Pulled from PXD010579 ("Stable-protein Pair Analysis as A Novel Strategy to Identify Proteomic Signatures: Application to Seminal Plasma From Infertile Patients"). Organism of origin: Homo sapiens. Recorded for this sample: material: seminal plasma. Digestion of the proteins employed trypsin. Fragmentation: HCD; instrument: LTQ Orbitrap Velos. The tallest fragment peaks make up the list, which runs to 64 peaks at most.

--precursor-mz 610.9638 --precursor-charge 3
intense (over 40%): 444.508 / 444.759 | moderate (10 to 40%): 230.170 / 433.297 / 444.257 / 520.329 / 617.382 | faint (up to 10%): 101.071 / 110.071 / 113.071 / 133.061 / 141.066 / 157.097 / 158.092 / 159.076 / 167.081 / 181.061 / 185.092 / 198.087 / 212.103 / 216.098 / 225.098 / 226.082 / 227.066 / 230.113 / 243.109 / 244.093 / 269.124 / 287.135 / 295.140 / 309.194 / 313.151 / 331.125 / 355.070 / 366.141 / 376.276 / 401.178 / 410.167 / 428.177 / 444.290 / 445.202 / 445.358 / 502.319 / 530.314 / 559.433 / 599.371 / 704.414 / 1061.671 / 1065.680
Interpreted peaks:
376.276 → y1 +K[TMT6plex]
433.297 → y2 +G
520.329 → y3 +S
617.382 → y4 +P
309.194 → y4 2+
704.414 → y5 +S
159.076 → b2 +GT
287.135 → b3 +Q
401.178 → b4 +N
502.319 → y3-H2O
599.371 → y4-H2O
141.066 → b2-H2O
269.124 → b3-H2O
295.140 → int PSQ-H2O
313.151 → int PSQ
331.125 → int SQD
428.177 → int PSQD
101.071 → immonium Q
230.170 → tag ion
Proposed peptides:
  GTQNPSQDQGNSPSGK[TMT6plex] (confident, 99%)
Chemical formula: C70[13C]4H120N23[15N]O30; Error: -0.6 ppm; Bonds covered: 8 of 15; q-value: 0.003; Residues whose order the peaks leave open: G1-T2, P5-N11